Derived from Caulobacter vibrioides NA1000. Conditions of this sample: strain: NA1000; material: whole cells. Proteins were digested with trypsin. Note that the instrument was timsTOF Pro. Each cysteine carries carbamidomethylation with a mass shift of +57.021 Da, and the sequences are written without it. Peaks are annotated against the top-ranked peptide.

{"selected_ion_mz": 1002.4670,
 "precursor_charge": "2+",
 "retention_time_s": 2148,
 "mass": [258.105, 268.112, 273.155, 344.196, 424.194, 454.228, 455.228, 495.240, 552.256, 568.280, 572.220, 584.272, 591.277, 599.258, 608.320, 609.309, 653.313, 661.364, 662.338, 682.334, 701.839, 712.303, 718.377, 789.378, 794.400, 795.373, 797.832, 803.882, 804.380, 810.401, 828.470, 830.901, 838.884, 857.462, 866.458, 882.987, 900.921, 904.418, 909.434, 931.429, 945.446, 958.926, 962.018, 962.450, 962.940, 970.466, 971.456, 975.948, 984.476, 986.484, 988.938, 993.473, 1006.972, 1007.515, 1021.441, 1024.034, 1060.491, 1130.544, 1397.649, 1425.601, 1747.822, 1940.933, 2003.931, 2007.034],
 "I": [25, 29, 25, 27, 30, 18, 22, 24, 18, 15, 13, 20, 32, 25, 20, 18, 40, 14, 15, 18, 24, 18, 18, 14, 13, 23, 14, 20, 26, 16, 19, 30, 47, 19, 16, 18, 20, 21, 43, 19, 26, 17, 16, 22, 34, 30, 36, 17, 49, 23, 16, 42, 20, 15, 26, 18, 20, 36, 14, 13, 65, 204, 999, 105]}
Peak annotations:
662.338,y6
1130.544,y10
424.194,b3
608.320,b5
970.466,y8-H2O
993.473,precursor-H2O^2
Peptide matches: {"M[+15.9949]LYALHEAAYYASTPMR": "strong"}
Mods: oxidation on M1
Elemental formula: C90H134N22O26S2
Cleavages seen: 4 of 16
Protein: Poly(3-hydroxyalkanoate) depolymerase (CCNA_00250, A0A0H3C4T8)